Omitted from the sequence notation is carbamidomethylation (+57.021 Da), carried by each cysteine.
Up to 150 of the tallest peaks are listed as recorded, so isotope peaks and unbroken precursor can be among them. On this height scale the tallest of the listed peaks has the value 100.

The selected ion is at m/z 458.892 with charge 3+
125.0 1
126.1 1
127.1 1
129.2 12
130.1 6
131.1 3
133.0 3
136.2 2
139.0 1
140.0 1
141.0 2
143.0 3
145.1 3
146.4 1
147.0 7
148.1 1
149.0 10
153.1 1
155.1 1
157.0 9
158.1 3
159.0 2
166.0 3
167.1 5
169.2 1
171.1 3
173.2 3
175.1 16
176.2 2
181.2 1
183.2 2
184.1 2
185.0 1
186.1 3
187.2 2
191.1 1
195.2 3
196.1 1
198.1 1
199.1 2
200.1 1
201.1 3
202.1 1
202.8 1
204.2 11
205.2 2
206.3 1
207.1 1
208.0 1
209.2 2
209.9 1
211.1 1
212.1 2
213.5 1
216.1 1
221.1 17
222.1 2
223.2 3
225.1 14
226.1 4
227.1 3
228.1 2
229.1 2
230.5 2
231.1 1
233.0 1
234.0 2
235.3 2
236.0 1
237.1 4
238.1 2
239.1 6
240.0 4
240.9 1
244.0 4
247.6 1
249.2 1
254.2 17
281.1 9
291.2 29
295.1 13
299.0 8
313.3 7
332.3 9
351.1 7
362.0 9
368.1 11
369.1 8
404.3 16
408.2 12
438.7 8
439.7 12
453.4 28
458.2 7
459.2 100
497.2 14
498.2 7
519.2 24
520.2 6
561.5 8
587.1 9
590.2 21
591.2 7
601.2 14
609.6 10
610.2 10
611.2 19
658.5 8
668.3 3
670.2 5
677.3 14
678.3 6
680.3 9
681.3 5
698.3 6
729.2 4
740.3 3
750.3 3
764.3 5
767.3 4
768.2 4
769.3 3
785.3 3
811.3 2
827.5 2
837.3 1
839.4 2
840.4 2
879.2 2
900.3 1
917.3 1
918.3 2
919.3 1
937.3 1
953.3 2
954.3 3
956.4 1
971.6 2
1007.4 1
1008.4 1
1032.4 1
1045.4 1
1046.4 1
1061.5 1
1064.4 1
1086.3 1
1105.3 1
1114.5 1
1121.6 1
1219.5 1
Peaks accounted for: 129.2 is a1 or y1-H2O; 147.0 is y1; 186.1 is y2-H2O; 204.2 is y2; 237.1 is b2-NH3; 254.2 is b2; 291.2 is y3; 351.1 is b3-NH3; 368.1 is b3; 404.3 is y4; 439.7 is y9²⁺; 497.2 is b4; 519.2 is y5; 520.2 is y5 M+1; 561.5 is y11²⁺; 590.2 is y6; 591.2 is y6 M+1; 609.6 is y12²⁺; 611.2 is b5; 677.3 is y7; 678.3 is y7 M+1; 698.3 is b6; 764.3 is y8; 785.3 is b7; 1007.4 is y10; 1008.4 is y10 M+1; 1121.6 is y11
ID: RPNENSSADISGK 99%
Calculated mass: 1373.6535 Da; Matched intensity: 34%; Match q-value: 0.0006; Source protein: Protein FAM83F (FAM83F, Q8NEG4); Location: 474-486; Organism: Homo sapiens; Order taken from the database: none

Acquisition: Taxon: Homo sapiens. Sample details: treatment: Myc-Trap pull-down (bait ONECUT2-myc); extract: Myc-Trap immunoprecipitate, in-gel tryptic digest. Protease used: trypsin. Analysis was carried out on Orbitrap Fusion Lumos. Fragments were measured at unit resolution, so match them within 0.5 m/z.